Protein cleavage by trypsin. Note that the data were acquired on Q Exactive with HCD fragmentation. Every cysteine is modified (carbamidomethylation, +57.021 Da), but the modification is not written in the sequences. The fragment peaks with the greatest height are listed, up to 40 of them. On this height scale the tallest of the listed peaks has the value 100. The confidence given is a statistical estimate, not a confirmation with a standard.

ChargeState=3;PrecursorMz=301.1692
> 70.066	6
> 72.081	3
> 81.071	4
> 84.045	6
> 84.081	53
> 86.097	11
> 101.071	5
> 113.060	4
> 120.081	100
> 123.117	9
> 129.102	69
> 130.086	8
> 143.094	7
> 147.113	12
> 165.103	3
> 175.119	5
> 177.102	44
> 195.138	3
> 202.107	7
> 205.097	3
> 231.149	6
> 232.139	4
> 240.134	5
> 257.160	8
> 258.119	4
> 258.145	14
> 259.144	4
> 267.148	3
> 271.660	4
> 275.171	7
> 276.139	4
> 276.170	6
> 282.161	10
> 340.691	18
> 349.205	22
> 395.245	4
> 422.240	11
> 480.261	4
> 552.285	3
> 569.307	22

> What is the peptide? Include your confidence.
GFKFFQK - confident, 99%

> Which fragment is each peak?
84.05 (Imm-Q-NH3), 84.08 (Imm-K-NH3), 101.07 (Imm-Q), 120.08 (Imm-F), 129.10 (y1-H2O), 130.09 (y1-NH3), 147.11 (y1), 177.10 (a2), 205.10 (b2), 257.16 (y2-H2O), 258.15 (y2-NH3), 275.17 (y2), 276.17 (FK internal), 282.16 (y6+++), 340.69 (y5-NH3++), 349.21 (y5++), 422.24 (y3), 480.26 (b4), 552.29 (y4-NH3), 569.31 (y4)